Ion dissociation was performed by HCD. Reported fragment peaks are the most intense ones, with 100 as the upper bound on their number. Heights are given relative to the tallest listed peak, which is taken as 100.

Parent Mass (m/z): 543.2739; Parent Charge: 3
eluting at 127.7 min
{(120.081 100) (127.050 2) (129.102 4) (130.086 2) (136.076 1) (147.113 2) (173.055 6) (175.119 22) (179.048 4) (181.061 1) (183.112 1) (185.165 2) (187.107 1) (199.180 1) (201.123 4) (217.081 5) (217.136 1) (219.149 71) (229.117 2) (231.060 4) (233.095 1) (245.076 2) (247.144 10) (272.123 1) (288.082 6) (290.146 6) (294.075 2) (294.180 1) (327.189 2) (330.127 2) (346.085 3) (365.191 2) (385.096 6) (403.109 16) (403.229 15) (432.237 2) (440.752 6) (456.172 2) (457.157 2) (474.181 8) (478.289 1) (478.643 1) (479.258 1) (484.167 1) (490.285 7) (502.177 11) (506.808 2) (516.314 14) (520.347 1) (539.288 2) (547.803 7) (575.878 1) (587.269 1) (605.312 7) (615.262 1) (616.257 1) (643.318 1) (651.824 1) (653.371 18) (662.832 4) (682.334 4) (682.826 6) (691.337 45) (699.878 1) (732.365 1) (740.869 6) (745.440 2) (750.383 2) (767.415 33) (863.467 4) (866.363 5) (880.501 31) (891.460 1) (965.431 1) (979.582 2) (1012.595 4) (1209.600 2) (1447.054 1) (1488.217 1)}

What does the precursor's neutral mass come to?
Evaluating 3 × (m/z − 1.00728) gives 1626.800 Da.

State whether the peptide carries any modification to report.
No.

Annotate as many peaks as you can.
175.119: y1, 290.146: y2, 403.229: y3, 516.314: y4, 653.371: y5, 327.189: y5^2, 767.415: y6, 880.501: y7, 440.752: y7^2, 490.285: y8^2, 547.803: y9^2, 605.312: y10^2, 662.832: y11^2, 691.337: y12^2, 740.869: y13^2, 247.144: b2, 750.383: y6-17, 863.467: y7-17, 432.237: y7-17^2, 539.288: y9-17^2, 682.334: y12-18^2, 682.826: y12-17^2, 732.365: y13-17^2, 219.149: a2, 173.055: GD internal, 201.123: LD-28 internal, 229.117: LD internal, 231.060: DD internal, 272.123: VGD internal, 288.082: GDD internal, 330.127: DDV internal, 346.085: DDD internal, 365.191: LNH internal, 403.109: GDDD internal, 479.258: HILD internal, 120.081: imm(F)

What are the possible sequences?
FVGDDDVLNHILDR
Match confidence: secure

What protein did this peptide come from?
Origin recognition complex subunit 2 (ORC2, Q13416), residues 16 to 29.

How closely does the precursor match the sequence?
The calculated m/z equals 543.2740; accordingly, the error equals -0.2 ppm.

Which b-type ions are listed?
b2.